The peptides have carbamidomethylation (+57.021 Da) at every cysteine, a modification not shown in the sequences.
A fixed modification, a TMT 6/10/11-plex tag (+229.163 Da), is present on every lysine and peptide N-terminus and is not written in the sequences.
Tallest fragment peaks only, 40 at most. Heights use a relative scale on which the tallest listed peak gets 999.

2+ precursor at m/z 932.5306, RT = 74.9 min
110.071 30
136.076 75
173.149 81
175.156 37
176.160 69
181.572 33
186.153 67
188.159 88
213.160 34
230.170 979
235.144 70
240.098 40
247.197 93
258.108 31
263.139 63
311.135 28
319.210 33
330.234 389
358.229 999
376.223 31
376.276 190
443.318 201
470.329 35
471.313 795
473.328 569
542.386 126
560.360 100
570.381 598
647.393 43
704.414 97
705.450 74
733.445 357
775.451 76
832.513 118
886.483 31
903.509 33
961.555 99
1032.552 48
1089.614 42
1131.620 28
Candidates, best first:
1. QLVYVEQAGSSPK [99%]
Mods: only the fixed ones
Formula: C78[13C]8H140N18[15N]2O25
Calculated mass: 1863.0508 Da
Share of listed intensity explained: 91%
Taxon: Mus musculus
Order taken from the database: none
Peak identities:
ion	m/z
b_1	358.23
intact tag	230.17
b_2	471.31
b_3	570.38
y_2	473.33
a_1	330.23
b_4	733.45
a_2	443.32
y_1	376.28
a_3	542.39
b_5	832.51
y_3	560.36
b_6	961.56
y_5	704.41
y_6	775.45
imm. Y	136.08
a_4	705.45
internal VY-CO	235.14
internal VY	263.14
y_8	1032.55
y_4	647.39
b_7	1089.61
internal EQ-H2O	240.10
internal LV	213.16
y_7	903.51
internal LVY	376.22
y_7-NH3	886.48
internal EQ	258.11
y_9	1131.62

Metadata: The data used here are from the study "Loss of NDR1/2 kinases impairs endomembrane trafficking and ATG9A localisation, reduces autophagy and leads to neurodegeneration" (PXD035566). Biological source: Mus musculus. Conditions of this sample: strain: C57BL/6J background; material: hippocampus; time: postnatal day 20; extract: total proteome (phospho-enrichment flow-through), high-pH reversed-phase fraction; tmt mix: 5 control and 5 Ndr1/2 double knockout hippocampi; fraction: high-pH fraction 4. The protease used was trypsin. Fragment spectra were generated by HCD and measured on Orbitrap Eclipse.